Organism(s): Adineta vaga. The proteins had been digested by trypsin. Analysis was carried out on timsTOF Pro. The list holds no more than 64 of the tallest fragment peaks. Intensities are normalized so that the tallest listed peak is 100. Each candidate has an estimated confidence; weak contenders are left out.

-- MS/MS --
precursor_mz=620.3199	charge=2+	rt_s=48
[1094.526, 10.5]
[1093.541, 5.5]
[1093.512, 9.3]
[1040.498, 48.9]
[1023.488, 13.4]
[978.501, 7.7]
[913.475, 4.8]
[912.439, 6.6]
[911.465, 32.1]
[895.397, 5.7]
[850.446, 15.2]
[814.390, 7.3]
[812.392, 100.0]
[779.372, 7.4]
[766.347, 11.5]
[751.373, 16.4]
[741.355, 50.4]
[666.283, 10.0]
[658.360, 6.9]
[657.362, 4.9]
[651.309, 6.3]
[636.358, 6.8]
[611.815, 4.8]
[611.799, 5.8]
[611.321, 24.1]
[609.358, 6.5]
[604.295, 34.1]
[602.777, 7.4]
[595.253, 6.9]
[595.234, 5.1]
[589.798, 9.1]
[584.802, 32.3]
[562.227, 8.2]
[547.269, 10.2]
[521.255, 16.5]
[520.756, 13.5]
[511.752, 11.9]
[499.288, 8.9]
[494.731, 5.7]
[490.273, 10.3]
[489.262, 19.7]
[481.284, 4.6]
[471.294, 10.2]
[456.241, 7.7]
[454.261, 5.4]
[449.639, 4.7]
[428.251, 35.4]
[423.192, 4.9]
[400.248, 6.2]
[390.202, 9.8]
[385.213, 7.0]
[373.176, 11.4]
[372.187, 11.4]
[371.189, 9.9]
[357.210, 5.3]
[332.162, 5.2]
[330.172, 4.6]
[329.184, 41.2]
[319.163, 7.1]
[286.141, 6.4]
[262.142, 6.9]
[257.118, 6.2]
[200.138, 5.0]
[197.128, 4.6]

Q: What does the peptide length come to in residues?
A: A total of 11 residues.

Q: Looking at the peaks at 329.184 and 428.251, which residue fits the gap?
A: The observed gap, 99.067, agrees with the residue mass of valine (V), 99.068.

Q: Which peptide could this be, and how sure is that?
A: {"AKEVAHNVEDK": "99%"}

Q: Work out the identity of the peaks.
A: b2 = 200.138, y2 = 262.142, b3 = 329.184, y3-H2O = 373.176, b4 = 428.251, y8^2+ = 456.241, a5 = 471.294, b5-H2O = 481.284, b5 = 499.288, y9-H2O^2+ = 511.752, y9^2+ = 520.756, y9^2+ isotope = 521.255, b10^2+ = 547.269, y10^2+ = 584.802, y5 = 604.295, precursor-H2O^2+ = 611.321, precursor-NH3^2+ = 611.799, b6 = 636.358, y6 = 741.355, y7 = 812.392, y8 = 911.465, b9 = 978.501, y9-NH3 = 1023.488, y9 = 1040.498, b10 = 1093.541